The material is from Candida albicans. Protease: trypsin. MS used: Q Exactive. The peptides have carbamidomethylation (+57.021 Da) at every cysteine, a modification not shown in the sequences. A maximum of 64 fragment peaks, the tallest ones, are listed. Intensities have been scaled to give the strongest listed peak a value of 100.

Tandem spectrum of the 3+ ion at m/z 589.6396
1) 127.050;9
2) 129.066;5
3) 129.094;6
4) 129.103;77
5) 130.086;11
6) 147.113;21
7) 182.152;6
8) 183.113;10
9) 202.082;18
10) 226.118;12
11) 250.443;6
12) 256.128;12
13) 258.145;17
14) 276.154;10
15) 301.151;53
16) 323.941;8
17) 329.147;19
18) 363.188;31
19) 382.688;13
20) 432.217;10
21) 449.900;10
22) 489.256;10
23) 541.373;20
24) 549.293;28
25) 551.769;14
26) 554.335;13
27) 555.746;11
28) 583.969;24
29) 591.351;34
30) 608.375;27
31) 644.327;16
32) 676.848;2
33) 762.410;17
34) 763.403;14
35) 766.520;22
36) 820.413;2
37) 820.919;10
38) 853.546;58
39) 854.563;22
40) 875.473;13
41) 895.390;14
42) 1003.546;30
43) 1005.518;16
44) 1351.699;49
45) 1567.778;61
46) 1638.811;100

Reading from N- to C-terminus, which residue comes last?
Residue: lysine (K).

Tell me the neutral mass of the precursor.
Mass (neutral) 1765.897 Da, computed as (m/z − 1.00728) × 3.

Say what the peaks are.
147.113 y1 +K, 276.154 y2 +E, 363.188 y3 +S, 549.293 y5 +SV, 762.410 y7 +NV, 875.473 y8 +I, 1003.546 y10 +GA, 1351.699 y14, 1567.778 y16 +TD, 1638.811 y17 +A, 382.688 b8++, 1005.518 b11 +GAI, 129.103 y1-H2O, 130.086 y1-NH3, 258.145 y2-H2O, 183.113 b2-NH3, 551.769 b12-NH3++, 644.327 b14-H2O++, 583.969 precursor-NH3+++, 129.066 internal GA, 301.151 internal NVS

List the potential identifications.
KATDGGPHGAINVSVSEK
Match probability: 99%
Lower-ranked matches: -